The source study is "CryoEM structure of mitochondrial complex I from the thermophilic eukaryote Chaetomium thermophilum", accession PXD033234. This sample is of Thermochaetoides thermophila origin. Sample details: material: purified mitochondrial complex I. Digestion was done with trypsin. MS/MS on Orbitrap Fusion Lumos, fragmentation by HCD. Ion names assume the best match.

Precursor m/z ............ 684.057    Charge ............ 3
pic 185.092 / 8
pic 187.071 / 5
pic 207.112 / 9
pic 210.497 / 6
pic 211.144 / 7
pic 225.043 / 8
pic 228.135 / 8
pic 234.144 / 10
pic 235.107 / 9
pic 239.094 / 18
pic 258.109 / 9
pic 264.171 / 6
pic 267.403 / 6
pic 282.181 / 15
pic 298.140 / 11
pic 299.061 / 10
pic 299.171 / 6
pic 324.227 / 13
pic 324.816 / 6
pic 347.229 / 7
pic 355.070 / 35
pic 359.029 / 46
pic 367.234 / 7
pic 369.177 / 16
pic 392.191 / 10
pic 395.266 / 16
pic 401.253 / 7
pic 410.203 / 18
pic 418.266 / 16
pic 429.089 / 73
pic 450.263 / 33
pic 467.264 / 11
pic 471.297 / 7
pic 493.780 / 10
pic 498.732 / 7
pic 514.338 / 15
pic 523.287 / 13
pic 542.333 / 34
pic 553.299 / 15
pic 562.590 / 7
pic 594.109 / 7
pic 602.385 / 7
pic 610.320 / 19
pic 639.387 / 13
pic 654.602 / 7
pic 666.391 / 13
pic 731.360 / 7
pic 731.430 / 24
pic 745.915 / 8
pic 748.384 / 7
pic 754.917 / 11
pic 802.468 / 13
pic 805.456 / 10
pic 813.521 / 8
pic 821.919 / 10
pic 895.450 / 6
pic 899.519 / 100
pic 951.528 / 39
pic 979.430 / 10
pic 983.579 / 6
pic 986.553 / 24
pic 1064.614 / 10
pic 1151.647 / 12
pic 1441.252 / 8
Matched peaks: y2+ (234.144); y3+ (347.229); y4+ (418.266); y6+ (602.385); y7+ (731.430); y8+ (802.468); y9+ (899.519); y9++ (450.263); y10+ (986.553); y10++ (493.780); y15++ (754.917); b3+ (282.181); b4+ (395.266); b5+ (542.333); b6+ (639.387); b9+ (951.528); b10+ (1064.614); b11+ (1151.647); y15-H2O++ (745.915); b3-H2O+ (264.171); b8-H2O+ (805.456); a5+ (514.338); internal PS (185.092); internal PL (211.144); internal PAE (298.140); internal PLL (324.227); internal PAEA (369.177); internal PPSQ (410.203); internal PLLF (471.297); internal PPSQL (523.287); internal PAEALA (553.299); internal PPSQLS (610.320)
Candidates, best first: {"APLLFPPSQLSPAEALALSK": "firm, 99%"}
Mods: none
Elemental formula: C96H156N22O27
Calculated mass: 2049.1510 Da
Explained intensity: 59%
Backbone bonds with an ion: 13 of 19
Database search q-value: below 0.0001
Measured neutral mass: 2049.149 Da
Order not shown by the fragments: A1-L3, P7-Q9, A15-L16, S19-K20